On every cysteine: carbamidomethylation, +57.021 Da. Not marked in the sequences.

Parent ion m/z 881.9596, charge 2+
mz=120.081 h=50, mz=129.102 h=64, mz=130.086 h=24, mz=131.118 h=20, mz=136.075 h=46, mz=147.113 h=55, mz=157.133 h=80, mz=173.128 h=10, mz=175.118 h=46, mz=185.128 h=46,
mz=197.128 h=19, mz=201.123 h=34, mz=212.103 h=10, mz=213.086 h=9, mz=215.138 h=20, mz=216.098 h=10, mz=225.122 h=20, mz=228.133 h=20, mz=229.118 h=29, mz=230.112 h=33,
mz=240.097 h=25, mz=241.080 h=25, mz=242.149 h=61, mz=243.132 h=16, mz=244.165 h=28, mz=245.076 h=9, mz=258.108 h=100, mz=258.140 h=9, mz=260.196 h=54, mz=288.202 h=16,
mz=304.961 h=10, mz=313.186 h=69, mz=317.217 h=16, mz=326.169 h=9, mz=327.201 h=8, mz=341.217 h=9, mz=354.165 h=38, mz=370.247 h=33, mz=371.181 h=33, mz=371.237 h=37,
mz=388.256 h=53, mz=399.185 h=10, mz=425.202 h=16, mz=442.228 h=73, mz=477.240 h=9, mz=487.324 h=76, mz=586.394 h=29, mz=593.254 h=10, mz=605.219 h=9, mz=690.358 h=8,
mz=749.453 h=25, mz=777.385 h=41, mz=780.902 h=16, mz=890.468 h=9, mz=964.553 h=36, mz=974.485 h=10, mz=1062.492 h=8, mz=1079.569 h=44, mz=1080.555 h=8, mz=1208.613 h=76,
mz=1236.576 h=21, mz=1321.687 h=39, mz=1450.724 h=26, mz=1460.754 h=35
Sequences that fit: {"ALQEIEDSQYVVQLK": "99%"}
Elemental formula: C78H127N19O27 | Calculated mass: 1761.9149 Da | Mass error: -5.8 ppm | Matched intensity: 66% | Bonds covered: 12 of 14 | Organism: Mus musculus | Residues whose order the peaks leave open: A1-L2, S8-Q9
Interpreted peaks: 129.10 (y(1)-H2O), 130.09 (y(1)-NH3), 136.08 (immonium Y), 147.11 (y(1)), 157.13 (a(2)), 185.13 (b(2)), 215.14 (internal EI-CO), 216.10 (internal SQ), 225.12 (internal EI-H2O), 228.13 (internal VQ), 230.11 (internal QE-CO), 240.10 (internal QE-H2O), 242.15 (internal LQ), 243.13 (internal EI), 245.08 (internal ED), 258.11 (internal QE), 260.20 (y(2)), 313.19 (b(3)), 327.20 (internal VVQ), 341.22 (internal VQL), 388.26 (y(3)), 425.20 (b(4)-NH3), 442.23 (b(4)), 487.32 (y(4)), 586.39 (y(5)), 749.45 (y(6)), 780.90 (y(13)-H2O(2+)), 964.55 (y(8)), 1079.57 (y(9)), 1208.61 (y(10)), 1321.69 (y(11)), 1450.72 (y(12))

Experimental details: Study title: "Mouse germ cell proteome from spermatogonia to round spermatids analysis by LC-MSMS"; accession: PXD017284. The sample was taken from Mus musculus. Experimental condition: material: male germ cells; time: round spermatids; fraction: fraction 1. The proteins were cleaved with trypsin. The peptide ions were fragmented by HCD; the mass spectrometer was Q Exactive HF.